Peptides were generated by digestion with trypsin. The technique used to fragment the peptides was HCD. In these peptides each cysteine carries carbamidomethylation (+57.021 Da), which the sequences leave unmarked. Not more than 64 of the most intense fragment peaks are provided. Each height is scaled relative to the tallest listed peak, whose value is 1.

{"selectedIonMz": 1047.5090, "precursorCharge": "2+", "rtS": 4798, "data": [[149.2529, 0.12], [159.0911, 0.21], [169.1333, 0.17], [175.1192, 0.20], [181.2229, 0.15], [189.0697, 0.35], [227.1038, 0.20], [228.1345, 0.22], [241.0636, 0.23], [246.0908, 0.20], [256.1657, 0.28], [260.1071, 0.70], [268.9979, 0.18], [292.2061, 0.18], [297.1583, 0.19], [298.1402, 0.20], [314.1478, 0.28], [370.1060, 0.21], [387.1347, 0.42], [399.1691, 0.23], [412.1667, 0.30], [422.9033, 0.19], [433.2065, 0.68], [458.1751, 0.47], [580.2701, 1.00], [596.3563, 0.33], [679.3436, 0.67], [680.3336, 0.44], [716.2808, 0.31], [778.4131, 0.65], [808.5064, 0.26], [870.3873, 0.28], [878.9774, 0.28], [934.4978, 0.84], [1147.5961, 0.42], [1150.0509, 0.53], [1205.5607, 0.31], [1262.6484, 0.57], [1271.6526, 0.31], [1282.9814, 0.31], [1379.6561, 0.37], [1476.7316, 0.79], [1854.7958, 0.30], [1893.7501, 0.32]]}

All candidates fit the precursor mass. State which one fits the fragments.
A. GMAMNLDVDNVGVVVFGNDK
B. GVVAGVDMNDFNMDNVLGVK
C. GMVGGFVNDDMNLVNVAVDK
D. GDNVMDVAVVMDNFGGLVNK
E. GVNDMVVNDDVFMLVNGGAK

A - GMAMNLDVDNVGVVVFGNDK.

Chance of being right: 0.99
Ions assigned: 189.0697 [b2] | 228.1345 [internal-NL] | 246.0908 [internal-MN] | 256.1657 [internal-VGV] | 260.1071 [b3] | 433.2065 [y4] | 580.2701 [y5] | 679.3436 [y6] | 716.2808 [b7-NH3] | 778.4131 [y7] | 934.4978 [y9] | 1147.5961 [y11] | 1262.6484 [y12] | 1476.7316 [y14]